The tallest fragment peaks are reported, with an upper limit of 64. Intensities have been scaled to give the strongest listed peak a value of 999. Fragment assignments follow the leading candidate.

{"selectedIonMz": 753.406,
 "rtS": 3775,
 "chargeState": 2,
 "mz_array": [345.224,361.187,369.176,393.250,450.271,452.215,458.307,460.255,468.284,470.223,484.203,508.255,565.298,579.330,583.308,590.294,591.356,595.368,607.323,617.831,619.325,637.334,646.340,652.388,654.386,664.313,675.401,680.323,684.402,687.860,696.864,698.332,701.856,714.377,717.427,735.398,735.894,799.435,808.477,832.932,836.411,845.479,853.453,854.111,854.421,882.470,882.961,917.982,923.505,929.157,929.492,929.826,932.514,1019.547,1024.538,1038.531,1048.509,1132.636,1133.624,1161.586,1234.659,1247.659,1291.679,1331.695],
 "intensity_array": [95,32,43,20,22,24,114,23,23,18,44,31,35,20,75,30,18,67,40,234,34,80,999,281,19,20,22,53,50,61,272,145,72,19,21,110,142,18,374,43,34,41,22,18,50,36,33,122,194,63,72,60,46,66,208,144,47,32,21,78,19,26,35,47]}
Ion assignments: 345.224 y3 +GLR, 458.307 y4 +L, 595.368 y5 +H, 652.388 y6 +G, 808.477 y8 +GV, 923.505 y9 +D, 1038.531 y10 +D, 1234.659 y12 +PV, 617.831 y12(2+), 1291.679 y13 +G, 646.340 y13(2+), 696.864 y14(2+) +T, 468.284 b5, 583.308 b6 +D, 698.332 b7 +D, 854.421 b9 +GV, 1048.509 b11 +GH, 1161.586 b12 +L, 1331.695 b14 +GL, 637.334 y13-H2O(2+), 687.860 y14-H2O(2+), 450.271 b5-H2O, 565.298 b6-H2O, 680.323 b7-H2O, 836.411 b9-H2O, 369.176 GPVD internal, 484.203 PVDDG internal
Peptide: ITGPVDDGVGHLGLR - confident, 99%
Chemical formula: C65H108N20O21; Calculated mass: 1504.7998 Da; Explained intensity: 68%; Backbone bonds with an ion: 11 of 14; Measured neutral mass: 1504.797 Da; Order not shown by the fragments: P4-V5, G8-V9, G13-L14

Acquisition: Experimental condition: organism: acid mine drainage microbial community; material: biofilm; time: time point 0; setting: laboratory bioreactor, 40 °C, aerobic. The digesting enzyme was trypsin. For these measurements the instrument was LTQ Orbitrap Velos and fragmentation was done by CID.